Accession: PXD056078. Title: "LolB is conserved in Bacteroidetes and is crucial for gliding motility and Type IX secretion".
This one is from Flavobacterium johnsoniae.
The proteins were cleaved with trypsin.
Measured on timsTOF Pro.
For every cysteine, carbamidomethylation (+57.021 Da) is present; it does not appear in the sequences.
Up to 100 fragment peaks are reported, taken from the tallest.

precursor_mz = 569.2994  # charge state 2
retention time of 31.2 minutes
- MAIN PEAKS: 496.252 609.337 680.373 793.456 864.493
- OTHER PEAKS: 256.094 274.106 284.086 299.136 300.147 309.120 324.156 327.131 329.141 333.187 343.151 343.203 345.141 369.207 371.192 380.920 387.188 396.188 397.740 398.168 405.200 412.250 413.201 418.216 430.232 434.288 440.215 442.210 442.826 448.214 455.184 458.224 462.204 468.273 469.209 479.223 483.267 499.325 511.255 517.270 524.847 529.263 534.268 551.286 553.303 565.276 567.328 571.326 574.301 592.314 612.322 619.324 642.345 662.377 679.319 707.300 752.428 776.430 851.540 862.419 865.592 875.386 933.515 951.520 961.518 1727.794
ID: DASALAIYGTR (confidence 0.99)
Modified residues: none | Calculated monoisotopic mass: 1136.5826 Da | Precursor error: +1.5 ppm | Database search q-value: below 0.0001 | Precursor neutral mass: 1136.584 Da | Order taken from the database: D1-A2, T10-R11
Peak identities: 256.094 (b3-H2O); 274.106 (b3); 327.131 (b4-H2O); 333.187 (y3); 345.141 (b4); 430.232 (a5); 440.215 (b5-H2O); 458.224 (b5); 479.223 (y4-NH3); 496.252 (y4); 511.255 (b6-H2O); 529.263 (b6); 592.314 (y5-NH3); 609.337 (y5); 642.345 (b7); 680.373 (y6); 776.430 (y7-NH3); 793.456 (y7); 862.419 (b9); 864.493 (y8); 933.515 (y9-H2O); 951.520 (y9)